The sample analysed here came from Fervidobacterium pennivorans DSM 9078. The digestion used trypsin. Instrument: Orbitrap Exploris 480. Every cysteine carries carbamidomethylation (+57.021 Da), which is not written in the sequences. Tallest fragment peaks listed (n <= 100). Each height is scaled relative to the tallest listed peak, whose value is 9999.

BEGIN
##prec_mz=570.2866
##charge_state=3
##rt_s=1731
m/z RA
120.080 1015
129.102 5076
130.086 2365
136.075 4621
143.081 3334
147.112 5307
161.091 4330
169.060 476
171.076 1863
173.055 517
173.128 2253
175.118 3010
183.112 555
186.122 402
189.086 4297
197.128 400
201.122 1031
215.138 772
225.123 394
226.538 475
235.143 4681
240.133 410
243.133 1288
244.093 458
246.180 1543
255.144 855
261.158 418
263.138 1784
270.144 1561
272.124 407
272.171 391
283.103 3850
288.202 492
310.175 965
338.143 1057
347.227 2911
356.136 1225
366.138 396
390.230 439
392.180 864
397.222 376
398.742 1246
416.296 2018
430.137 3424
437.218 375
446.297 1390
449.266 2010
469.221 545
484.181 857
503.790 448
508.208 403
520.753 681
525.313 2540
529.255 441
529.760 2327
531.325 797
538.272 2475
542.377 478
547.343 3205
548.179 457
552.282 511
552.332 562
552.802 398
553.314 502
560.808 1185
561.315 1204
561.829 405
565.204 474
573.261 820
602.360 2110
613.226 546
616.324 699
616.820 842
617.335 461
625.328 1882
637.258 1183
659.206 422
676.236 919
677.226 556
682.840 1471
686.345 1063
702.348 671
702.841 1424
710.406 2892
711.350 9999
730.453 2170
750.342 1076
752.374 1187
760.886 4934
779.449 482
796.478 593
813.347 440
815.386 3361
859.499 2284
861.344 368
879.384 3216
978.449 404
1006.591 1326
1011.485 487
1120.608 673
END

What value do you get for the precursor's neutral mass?
The calculation (m/z − 1.00728) × 3 returns 1707.838 Da.

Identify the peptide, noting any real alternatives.
STVGDENFEKADKLR - 0.99

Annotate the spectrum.
120.08 [imm(F)], 161.09 [a2], 171.08 [b2-18], 175.12 [y1], 189.09 [b2], 270.14 [b3-18], 272.12 [VGD internal], 288.20 [y2], 416.30 [y3], 503.79 [y8^2+], 531.33 [y4], 560.81 [y9^2+], 602.36 [y5], 616.32 [y10-18^2+], 616.82 [y10-17^2+], 625.33 [y10^2+], 682.84 [y11^2+], 702.35 [y12-18^2+], 702.84 [y12-17^2+], 711.35 [y12^2+], 730.45 [y6], 752.37 [y13-17^2+], 760.89 [y13^2+], 859.50 [y7], 1120.61 [y9]
Likely also present: YVEIEEGM(+15.99)R/2 at m/z 571.26, with 263.14 [b2], 392.18 [b3], 637.26 [y5], 750.34 [y6], 879.38 [y7], 978.45 [y8]